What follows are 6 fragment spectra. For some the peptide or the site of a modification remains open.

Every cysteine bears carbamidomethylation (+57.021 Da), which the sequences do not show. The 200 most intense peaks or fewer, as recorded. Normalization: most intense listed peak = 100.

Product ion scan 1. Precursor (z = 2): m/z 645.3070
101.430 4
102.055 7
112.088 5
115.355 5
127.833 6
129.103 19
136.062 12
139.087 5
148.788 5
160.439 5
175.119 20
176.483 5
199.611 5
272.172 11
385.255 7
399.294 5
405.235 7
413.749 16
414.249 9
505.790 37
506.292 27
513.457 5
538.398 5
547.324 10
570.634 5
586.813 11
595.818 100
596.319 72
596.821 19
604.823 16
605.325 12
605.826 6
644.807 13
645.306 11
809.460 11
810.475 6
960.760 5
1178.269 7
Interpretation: no confident match
Precursor neutral mass: 1288.599 Da

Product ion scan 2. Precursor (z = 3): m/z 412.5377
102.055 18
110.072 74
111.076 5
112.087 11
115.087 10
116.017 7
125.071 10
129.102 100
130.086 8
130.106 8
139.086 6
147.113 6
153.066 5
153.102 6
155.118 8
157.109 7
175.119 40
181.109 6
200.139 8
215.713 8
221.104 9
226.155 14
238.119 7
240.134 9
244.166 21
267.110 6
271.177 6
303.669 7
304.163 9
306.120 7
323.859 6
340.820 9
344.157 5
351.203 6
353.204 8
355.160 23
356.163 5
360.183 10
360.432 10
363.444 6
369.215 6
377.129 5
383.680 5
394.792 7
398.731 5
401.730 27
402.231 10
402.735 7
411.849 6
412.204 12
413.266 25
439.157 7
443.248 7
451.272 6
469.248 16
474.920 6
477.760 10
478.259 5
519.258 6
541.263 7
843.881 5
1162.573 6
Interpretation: no peptide assigned
Precursor neutral mass: 1234.591 Da

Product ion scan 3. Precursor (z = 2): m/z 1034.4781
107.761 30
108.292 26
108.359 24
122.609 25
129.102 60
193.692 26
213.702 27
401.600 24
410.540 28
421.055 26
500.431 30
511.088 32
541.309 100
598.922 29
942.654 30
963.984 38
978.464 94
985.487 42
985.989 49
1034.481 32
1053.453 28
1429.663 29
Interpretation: no confident match
Precursor neutral mass: 2066.942 Da

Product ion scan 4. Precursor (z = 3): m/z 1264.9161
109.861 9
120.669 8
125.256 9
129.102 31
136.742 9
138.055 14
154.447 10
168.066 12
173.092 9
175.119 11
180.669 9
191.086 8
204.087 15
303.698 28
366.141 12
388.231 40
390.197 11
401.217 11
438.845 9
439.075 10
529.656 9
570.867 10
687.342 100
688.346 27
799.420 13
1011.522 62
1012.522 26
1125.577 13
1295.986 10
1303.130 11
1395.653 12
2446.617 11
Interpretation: none found
Precursor neutral mass: 3791.726 Da

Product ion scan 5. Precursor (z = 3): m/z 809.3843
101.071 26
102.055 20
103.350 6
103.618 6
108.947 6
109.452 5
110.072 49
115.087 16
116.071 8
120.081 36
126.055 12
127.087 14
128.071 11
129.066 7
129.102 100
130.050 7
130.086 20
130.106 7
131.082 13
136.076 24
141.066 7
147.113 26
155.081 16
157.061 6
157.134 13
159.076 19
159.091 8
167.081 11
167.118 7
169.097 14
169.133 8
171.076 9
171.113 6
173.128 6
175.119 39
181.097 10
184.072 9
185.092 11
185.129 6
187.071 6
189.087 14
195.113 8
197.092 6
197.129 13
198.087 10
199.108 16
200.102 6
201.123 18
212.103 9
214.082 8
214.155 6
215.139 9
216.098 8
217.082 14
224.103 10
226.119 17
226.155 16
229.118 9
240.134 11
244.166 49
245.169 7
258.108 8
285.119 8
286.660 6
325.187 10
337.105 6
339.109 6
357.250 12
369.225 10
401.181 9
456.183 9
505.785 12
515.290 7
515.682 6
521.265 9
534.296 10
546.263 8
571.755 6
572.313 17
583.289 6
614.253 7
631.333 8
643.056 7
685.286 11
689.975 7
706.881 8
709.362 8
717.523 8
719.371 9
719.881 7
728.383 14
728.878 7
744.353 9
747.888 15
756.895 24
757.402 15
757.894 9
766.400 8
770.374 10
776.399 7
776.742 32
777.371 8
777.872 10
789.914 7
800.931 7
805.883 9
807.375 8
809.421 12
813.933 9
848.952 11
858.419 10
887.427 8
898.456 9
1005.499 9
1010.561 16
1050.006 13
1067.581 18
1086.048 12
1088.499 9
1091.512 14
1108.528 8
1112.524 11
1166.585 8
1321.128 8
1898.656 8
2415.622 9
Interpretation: none found
Precursor neutral mass: 2425.131 Da

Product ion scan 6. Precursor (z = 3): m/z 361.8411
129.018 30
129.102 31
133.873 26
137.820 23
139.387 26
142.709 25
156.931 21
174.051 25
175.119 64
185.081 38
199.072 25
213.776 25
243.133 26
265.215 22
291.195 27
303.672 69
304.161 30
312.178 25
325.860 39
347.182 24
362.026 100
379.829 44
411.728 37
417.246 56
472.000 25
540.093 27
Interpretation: unidentified
Precursor neutral mass: 1082.501 Da

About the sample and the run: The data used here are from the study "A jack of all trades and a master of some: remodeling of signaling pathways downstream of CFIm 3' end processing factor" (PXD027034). Sampled organism(s): Homo sapiens. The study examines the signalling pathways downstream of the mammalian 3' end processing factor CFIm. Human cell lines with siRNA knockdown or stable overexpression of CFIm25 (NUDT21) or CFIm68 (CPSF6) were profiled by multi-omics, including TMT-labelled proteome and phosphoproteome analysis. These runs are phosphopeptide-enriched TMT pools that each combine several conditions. Data acquired on Q Exactive HF.